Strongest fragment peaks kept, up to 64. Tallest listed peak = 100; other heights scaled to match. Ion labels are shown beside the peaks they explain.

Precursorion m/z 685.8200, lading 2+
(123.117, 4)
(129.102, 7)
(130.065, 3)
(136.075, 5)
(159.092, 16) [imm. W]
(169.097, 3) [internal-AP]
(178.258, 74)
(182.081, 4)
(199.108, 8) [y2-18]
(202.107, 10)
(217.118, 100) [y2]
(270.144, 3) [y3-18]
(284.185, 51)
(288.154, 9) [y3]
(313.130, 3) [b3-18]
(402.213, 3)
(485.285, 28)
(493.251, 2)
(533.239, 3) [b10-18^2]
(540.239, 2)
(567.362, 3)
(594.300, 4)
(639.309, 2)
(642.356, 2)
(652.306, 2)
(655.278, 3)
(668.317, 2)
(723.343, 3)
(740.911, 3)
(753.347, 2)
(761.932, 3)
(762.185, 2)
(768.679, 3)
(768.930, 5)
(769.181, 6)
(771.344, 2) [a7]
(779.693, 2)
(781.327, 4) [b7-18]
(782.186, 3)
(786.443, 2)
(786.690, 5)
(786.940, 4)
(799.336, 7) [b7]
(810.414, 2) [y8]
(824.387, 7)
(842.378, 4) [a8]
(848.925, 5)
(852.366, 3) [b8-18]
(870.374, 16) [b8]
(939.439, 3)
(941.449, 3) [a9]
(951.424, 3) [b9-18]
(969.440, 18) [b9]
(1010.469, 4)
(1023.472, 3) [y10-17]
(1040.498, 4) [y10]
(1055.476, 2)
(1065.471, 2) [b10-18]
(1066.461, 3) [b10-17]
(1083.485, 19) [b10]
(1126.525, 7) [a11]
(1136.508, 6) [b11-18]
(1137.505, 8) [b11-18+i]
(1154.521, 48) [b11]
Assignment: GSWTETHAVNAPT
Confidence: 98%
Chemical formula: C59H87N17O21
Theoretical neutral mass: 1369.6262 Da
Cleavages seen: 7 of 12
Source protein: Receptor-type tyrosine-protein phosphatase kappa (PTPRK, Q15262)
Species: Homo sapiens
Observed mass: 1369.625 Da
Residues the ladder does not order: G1-W3, T4-E5, T6-H7, P12-T13

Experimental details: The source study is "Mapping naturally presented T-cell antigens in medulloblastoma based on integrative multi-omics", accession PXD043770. The biological source of the sample is Homo sapiens. No digest: the peptides were measured without adding a protease. Peptides were fragmented with HCD and the spectra were recorded on Orbitrap Fusion Lumos.